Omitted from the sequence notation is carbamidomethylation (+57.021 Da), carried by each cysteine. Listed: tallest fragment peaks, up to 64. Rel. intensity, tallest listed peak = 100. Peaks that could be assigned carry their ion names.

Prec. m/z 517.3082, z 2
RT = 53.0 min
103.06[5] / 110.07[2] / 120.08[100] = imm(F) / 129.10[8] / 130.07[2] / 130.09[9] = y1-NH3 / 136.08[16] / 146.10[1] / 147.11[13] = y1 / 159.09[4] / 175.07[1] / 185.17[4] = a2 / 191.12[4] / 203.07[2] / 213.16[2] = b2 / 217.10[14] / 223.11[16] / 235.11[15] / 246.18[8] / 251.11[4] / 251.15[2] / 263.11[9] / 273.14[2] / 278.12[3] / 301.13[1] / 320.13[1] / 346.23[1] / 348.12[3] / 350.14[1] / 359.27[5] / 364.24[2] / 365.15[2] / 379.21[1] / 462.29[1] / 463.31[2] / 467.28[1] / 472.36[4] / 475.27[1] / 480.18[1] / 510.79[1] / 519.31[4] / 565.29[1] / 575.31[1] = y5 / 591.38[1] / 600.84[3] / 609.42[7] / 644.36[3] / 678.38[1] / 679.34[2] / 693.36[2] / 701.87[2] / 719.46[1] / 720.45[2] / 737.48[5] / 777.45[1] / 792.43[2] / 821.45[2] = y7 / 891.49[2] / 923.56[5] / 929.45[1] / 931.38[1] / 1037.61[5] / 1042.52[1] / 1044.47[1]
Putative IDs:
#1 VLFVLEDAK (confidence 0.80)

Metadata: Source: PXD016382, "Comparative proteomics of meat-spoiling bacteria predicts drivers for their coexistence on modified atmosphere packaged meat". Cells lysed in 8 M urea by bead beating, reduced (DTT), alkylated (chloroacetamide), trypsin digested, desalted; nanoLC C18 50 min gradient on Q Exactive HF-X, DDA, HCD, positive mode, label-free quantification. Sample details: material: bacterial cells; medium: meat simulation medium; time: exponential growth phase. Enzyme: trypsin. How were the spectra acquired? On Q Exactive HF-X, using HCD.